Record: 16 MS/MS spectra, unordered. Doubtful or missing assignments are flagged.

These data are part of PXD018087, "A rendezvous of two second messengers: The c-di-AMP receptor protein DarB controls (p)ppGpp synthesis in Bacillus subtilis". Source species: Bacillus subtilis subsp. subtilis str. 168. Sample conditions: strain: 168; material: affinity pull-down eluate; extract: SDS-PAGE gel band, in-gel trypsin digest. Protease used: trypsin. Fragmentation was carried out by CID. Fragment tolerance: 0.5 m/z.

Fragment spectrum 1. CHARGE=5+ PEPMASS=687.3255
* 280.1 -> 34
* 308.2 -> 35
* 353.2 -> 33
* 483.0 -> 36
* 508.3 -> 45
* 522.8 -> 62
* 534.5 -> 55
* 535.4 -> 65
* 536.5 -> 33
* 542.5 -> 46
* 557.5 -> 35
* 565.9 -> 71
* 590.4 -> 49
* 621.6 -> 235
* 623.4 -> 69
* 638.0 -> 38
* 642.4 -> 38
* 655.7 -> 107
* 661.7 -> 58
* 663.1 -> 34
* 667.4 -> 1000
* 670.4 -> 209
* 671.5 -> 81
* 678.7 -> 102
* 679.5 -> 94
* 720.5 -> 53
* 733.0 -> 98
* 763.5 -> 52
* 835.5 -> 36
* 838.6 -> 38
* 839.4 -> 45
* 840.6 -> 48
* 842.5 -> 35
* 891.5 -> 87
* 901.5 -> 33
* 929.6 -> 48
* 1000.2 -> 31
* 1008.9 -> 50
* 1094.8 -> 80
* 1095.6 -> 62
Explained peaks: no ion series assigned
Best match: no peptide assigned

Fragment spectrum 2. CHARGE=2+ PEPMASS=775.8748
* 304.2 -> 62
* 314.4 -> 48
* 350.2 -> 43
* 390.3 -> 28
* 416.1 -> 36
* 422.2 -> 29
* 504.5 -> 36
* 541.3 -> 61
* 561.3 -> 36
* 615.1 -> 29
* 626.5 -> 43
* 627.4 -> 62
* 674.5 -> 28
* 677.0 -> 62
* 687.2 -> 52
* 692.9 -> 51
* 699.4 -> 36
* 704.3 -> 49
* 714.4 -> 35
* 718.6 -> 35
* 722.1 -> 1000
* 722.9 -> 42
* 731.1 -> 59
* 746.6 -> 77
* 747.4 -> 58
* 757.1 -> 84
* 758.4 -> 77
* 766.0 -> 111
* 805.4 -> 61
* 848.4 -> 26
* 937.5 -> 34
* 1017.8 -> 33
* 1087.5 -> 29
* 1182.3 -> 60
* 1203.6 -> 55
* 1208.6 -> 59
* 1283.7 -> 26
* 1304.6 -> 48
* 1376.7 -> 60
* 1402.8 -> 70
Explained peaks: 561.3 (y5) | 746.6 (y7) | 1017.8 (y10) | 1203.6 (y12) | 704.3 (b7) | 805.4 (b8) | 1376.7 (b14)
Best match: AM(+15.99)EDAGLTGQVLSSR (confidence 0.55) / something unlisted (confidence 0.45)

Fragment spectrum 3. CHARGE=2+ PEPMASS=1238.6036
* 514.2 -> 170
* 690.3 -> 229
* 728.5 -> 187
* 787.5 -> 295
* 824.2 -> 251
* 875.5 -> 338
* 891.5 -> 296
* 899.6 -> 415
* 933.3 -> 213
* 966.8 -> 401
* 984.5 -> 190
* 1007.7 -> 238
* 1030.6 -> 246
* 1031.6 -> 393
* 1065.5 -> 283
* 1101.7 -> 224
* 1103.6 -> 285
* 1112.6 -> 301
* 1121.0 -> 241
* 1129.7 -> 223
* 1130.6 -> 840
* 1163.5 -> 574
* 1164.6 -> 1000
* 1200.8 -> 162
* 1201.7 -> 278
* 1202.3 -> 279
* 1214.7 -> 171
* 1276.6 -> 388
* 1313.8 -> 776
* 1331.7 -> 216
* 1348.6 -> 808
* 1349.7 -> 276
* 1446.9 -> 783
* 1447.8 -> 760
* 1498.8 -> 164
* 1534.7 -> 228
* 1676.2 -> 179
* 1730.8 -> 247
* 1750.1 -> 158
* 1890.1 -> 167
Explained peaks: 728.5 (y7) | 891.5 (y8) | 1163.5 (y11) | 1276.6 (y12) | 1446.9 (y14) | 690.3 (b6) | 1030.6 (b9) | 1129.7 (b10) | 1200.8 (b11) | 1313.8 (b12) | 1498.8 (b14) | 1112.6 (b10-NH3) | 1730.8 (b16-H2O) | 1890.1 (b18-NH3) | 1101.7 (a10) | 1447.8 (y14 iso1)
Best match: AM(+15.99)LDDQIQVVAINASYSAETLAH (confidence 0.90)

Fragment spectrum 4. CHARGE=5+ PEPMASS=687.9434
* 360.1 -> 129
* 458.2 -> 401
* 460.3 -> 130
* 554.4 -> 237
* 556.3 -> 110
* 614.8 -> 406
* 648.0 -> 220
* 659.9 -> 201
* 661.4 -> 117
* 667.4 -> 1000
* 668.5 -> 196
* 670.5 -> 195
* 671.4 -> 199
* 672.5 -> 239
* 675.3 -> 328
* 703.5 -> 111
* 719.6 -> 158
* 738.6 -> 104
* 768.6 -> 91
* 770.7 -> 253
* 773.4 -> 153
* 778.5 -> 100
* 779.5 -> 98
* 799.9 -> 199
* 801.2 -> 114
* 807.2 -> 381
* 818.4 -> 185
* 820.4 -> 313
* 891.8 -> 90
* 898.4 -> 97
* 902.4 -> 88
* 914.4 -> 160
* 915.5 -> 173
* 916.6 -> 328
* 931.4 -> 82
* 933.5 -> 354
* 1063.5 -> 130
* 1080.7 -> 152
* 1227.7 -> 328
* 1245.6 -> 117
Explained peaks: 768.6 (y6) | 915.5 (y7) | 458.2 (y7(2+)) | 719.6 (y12(2+)) | 614.8 (b11(2+)) | 898.4 (y7-NH3)
Best match: QNANVFIGIDRAGLVGADGETHQGVFDIAFM(+15.99)R isolated at M+1 (confidence 0.40) / QNAN(+0.98)VFIGIDRAGLVGADGETHQGVFDIAFM(+15.99)R (confidence 0.10) / QN(+0.98)ANVFIGIDRAGLVGADGETHQGVFDIAFM(+15.99)R (confidence 0.10) / something unlisted (confidence 0.40)
Either deamidation, or the instrument picked a heavier isotope.

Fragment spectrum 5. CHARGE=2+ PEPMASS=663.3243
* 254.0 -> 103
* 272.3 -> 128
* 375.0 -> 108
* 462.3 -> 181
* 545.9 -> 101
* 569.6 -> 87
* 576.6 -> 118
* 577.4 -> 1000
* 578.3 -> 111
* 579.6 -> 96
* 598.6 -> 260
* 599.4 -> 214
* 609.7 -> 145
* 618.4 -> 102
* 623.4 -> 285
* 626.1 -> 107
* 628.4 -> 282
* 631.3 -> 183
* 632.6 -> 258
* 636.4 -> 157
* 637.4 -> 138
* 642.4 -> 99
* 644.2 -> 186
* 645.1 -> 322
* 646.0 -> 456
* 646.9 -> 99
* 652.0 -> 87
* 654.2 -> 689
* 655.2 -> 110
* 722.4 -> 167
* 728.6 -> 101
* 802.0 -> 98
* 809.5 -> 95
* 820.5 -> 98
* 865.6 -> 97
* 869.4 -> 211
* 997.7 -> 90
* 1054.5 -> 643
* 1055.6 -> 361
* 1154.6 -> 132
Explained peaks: 462.3 (y4) | 722.4 (y6) | 869.4 (y7) | 997.7 (y8) | 1054.5 (y9) | 577.4 (y10(2+)) | 272.3 (b3) | 254.0 (b3-H2O) | 654.2 (parent-H2O(2+)) | 1055.6 (y9 iso1)
Best match: ATVGQFM(+15.99)IEADK (confidence 0.99)

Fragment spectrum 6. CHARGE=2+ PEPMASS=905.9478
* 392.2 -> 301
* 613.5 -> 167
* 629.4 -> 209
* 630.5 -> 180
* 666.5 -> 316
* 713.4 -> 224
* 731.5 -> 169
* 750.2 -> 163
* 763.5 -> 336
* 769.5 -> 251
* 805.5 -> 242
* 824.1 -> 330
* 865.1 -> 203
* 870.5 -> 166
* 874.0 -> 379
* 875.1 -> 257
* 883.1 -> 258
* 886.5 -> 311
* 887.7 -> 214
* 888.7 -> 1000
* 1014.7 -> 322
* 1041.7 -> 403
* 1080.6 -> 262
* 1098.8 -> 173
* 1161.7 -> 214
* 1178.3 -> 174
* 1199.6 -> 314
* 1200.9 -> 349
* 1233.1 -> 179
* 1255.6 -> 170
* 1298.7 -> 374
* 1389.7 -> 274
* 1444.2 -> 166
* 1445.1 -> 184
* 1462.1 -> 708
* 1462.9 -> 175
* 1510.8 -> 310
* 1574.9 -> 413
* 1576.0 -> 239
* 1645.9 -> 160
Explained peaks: 763.5 (y7) | 1041.7 (y9) | 1199.6 (y11) | 1298.7 (y12) | 713.4 (b8) | 1574.9 (b16) | 1645.9 (b17) | 1080.6 (y10-H2O) | 1576.0 (b16 iso1)
Best match: VAAEAAVTGDYQTALLAM(+15.99) (confidence 0.75) / something unlisted (confidence 0.25)

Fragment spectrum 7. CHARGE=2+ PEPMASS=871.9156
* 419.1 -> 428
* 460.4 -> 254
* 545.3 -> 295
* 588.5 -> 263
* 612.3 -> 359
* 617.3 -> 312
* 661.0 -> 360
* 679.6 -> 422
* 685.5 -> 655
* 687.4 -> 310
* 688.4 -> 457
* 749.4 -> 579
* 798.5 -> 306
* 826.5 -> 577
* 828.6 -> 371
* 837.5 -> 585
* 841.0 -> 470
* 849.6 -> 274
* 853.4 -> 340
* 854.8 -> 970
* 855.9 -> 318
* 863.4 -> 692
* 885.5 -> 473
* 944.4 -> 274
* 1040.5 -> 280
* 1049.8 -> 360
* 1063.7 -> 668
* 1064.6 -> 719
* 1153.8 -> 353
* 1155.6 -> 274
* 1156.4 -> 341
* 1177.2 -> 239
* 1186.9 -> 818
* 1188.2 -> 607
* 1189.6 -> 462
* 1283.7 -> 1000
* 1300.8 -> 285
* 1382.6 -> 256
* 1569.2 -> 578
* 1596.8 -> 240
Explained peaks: 588.5 (y5) | 685.5 (y6) | 1063.7 (y9) | 1283.7 (y11) | 1382.6 (y12) | 828.6 (y15(2+)) | 460.4 (b5) | 1155.6 (b11) | 1596.8 (b15) | 944.4 (y8-H2O) | 1040.5 (b10-H2O)
Best match: SSN(+0.98)AVGYTNYPDNVIK (confidence 0.50) / something unlisted (confidence 0.50)

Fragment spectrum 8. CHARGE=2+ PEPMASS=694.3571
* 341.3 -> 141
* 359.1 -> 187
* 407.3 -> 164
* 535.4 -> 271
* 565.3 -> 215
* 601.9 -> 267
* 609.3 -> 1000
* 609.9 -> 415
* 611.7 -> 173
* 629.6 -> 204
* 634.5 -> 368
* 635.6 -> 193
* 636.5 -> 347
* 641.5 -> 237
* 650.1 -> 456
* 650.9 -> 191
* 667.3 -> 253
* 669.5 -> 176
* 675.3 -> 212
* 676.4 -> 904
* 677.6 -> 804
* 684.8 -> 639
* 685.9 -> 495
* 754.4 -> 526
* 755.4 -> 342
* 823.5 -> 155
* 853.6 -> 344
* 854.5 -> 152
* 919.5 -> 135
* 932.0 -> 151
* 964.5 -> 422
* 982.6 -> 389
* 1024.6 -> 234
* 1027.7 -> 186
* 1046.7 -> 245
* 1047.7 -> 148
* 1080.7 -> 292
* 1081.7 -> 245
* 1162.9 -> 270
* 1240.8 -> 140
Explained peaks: 754.4 (y7) | 853.6 (y8) | 1080.7 (y10) | 609.3 (y11(2+)) | 407.3 (b4) | 535.4 (b5) | 634.5 (b6) | 919.5 (b9) | 650.1 (b12(2+)) | 565.3 (y5-H2O) | 635.6 (b6 iso1) | 854.5 (y8 iso1) | 1081.7 (y10 iso1)
Best match: VAHVQVGNNLEHA (confidence 0.99)

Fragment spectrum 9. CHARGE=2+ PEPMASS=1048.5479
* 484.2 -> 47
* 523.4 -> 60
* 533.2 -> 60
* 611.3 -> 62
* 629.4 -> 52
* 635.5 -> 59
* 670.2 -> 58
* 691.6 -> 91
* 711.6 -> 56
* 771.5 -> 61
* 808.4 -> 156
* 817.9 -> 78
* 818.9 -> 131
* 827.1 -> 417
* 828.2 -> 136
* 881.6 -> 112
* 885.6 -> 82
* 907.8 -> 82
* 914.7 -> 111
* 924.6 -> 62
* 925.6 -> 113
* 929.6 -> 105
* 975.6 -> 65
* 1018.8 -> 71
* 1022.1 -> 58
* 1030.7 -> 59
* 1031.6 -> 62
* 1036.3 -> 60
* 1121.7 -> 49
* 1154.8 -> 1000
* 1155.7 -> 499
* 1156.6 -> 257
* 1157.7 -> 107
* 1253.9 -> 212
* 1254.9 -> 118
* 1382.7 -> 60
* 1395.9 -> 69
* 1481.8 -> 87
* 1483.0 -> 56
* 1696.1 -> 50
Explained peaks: 929.6 (y7) | 1154.8 (y10) | 1253.9 (y11) | 691.6 (y12(2+)) | 827.1 (y15(2+)) | 484.2 (b5-NH3) | 924.6 (b9-H2O) | 925.6 (b9-NH3) | 914.7 (a9) | 1155.7 (y10 iso1) | 1254.9 (y11 iso1)
Best match: TINN(+0.98)GTLQVPGANIHYQVR (confidence 0.70) / TIN(+0.98)NGTLQVPGANIHYQVR (confidence 0.05) / something unlisted (confidence 0.25)
Too few site-determining ions to place the modification firmly.

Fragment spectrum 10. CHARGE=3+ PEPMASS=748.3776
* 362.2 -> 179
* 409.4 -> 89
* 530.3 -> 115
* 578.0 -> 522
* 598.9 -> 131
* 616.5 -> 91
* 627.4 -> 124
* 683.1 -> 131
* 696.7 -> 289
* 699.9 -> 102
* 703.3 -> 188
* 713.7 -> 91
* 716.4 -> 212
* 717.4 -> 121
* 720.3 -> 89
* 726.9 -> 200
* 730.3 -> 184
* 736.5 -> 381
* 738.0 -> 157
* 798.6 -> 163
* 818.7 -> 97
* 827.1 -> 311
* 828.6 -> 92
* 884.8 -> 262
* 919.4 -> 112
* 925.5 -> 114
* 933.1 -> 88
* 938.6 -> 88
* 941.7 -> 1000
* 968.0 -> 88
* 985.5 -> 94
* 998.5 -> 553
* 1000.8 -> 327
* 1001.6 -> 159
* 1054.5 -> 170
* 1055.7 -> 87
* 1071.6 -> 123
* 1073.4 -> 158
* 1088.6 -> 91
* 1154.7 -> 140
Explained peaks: 1000.8 (y8) | 1154.7 (y10) | 578.0 (y10(2+)) | 627.4 (y11(2+)) | 827.1 (y15(2+)) | 884.8 (y16(2+)) | 941.7 (y17(2+)) | 998.5 (y18(2+)) | 362.2 (b3) | 985.5 (b18(2+)) | 1071.6 (b10-H2O) | 798.6 (y14(2+) or y6-NH3)
Best match: M(+15.99)TINN(+0.98)GTLQVPGANIHYQVR (confidence 0.70) / M(+15.99)TINNGTLQ(+0.98)VPGANIHYQVR (confidence 0.05) / something unlisted (confidence 0.25)
Too few site-determining ions to place the modification firmly.

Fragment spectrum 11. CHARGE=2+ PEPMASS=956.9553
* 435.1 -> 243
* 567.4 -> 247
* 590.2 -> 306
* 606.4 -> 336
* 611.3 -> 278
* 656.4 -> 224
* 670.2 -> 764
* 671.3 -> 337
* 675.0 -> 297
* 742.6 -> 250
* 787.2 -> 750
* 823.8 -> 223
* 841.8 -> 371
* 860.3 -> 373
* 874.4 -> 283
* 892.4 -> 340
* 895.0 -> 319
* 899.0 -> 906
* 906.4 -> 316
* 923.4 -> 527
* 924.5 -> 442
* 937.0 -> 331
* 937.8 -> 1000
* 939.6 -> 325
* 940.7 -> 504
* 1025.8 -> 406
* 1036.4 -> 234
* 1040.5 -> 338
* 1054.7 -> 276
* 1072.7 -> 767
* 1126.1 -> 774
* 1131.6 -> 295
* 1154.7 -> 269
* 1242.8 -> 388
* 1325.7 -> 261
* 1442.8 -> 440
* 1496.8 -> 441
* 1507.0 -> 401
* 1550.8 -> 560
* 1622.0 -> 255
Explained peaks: 670.2 (y5) | 1054.7 (y9) | 1442.8 (y13) | 1072.7 (b10) | 1242.8 (b12) | 1154.7 (b11-NH3) | 671.3 (y5 iso1)
Best match: LDIQSGDELTVAFDM(+15.99)NK isolated at M+1 (confidence 0.45) / something unlisted (confidence 0.55)

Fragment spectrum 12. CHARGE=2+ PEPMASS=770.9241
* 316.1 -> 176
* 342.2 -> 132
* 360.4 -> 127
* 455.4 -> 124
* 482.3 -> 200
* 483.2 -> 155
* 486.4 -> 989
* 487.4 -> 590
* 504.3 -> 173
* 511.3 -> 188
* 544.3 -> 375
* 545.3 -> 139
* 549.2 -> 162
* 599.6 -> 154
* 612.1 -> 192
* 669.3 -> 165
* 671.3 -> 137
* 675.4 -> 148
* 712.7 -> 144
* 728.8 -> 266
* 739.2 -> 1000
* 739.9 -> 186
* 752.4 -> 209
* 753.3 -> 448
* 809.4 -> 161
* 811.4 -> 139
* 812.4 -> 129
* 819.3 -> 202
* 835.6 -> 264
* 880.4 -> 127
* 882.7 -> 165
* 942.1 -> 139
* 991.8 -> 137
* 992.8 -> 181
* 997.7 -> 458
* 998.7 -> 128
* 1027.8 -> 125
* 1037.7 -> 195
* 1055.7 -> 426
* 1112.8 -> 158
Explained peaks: 486.4 (y4) | 599.6 (y5) | 712.7 (y6) | 882.7 (y8) | 997.7 (y9) | 1112.8 (y10) | 544.3 (b5) | 1055.7 (b10) | 1037.7 (b10-H2O) | 545.3 (b5 iso1) | 998.7 (y9 iso1)
Best match: PM(+15.99)ALDDLGLIPTLR (confidence 0.99)

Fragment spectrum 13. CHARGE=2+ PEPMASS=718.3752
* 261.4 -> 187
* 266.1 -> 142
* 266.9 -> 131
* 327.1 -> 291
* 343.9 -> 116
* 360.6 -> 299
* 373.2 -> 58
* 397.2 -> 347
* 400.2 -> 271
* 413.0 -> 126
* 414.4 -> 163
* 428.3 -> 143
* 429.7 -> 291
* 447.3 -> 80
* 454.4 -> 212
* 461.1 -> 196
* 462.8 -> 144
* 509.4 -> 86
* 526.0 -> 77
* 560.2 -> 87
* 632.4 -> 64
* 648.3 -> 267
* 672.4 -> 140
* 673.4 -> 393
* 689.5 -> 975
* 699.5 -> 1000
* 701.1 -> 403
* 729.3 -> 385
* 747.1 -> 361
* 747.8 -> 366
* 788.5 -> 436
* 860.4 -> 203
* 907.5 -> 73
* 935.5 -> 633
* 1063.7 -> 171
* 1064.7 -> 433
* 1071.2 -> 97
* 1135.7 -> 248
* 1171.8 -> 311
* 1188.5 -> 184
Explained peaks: 689.5 (y6) | 788.5 (y7) | 935.5 (y8) | 1063.7 (y9) | 632.4 (y11(2+)) | 373.2 (b4) | 648.3 (b6) | 747.1 (b7) | 860.4 (b8) | 1188.5 (b11) | 672.4 (y6-NH3) | 729.3 (b7-H2O)
Best match: N(+0.98)GEAQFVINTLTK (confidence 0.90) / NGEAQ(+0.98)FVINTLTK (confidence 0.10)
Too few site-determining ions to place the modification firmly.

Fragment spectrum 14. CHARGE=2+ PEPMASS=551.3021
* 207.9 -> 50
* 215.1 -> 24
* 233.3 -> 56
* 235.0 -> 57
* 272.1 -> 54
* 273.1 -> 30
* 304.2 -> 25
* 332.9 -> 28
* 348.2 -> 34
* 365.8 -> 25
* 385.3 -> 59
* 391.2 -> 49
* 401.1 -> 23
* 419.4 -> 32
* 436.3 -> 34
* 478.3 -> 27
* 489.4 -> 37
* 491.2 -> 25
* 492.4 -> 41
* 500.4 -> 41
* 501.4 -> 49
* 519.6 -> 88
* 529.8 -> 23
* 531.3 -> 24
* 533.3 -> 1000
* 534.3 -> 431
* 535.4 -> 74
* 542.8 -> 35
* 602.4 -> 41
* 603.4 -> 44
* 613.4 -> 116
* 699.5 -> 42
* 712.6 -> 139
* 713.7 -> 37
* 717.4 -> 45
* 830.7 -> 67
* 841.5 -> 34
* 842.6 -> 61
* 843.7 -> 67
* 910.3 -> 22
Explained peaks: 304.2 (y3) | 489.4 (y5) | 717.4 (y7) | 215.1 (b2) | 272.1 (b3) | 385.3 (b4) | 613.4 (b6) | 602.4 (y6-H2O) | 603.4 (y6-NH3) | 699.5 (y7-H2O)
Best match: ITGIPMANLAT (confidence 0.65) / something unlisted (confidence 0.35)

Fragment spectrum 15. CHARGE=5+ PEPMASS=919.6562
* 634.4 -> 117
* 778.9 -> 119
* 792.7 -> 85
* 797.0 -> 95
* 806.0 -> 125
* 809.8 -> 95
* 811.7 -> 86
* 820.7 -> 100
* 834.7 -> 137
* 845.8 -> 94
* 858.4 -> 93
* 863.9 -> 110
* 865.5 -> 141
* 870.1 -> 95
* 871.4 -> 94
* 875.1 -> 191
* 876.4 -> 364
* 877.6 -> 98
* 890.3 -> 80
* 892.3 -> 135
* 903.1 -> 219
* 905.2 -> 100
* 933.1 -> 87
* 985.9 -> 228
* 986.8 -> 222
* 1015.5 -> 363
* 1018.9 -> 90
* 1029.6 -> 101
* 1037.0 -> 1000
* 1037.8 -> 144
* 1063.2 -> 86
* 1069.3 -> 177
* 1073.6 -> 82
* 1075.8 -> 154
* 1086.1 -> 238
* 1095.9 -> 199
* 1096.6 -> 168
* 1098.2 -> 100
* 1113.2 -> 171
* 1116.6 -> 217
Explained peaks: no ion series assigned
Best match: not identified

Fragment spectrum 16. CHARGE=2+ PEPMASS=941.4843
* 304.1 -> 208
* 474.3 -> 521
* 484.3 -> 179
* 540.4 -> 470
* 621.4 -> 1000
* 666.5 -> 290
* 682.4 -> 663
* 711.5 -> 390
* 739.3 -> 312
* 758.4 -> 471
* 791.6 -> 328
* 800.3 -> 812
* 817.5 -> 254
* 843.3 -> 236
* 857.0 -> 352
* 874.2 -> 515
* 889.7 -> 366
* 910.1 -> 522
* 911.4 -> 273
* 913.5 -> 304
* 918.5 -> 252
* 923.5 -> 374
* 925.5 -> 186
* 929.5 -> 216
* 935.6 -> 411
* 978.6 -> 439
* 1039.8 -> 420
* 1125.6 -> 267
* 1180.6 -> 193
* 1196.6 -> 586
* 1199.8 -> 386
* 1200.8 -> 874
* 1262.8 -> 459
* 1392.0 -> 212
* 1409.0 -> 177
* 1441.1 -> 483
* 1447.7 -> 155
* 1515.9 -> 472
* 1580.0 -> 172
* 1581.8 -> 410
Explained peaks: 304.1 (y2) | 474.3 (y4) | 621.4 (y5) | 935.6 (y8) | 918.5 (y8-NH3) | 929.5 (b9-H2O) | 1447.7 (b14-H2O) | 800.3 (y14(2+) or b8)
Best match: GLIGTNMIM(+15.99)NSIFGLER (confidence 0.65) / GLIGTNM(+15.99)IMNSIFGLER (confidence 0.05) / something unlisted (confidence 0.30)
Too few site-determining ions to place the modification firmly.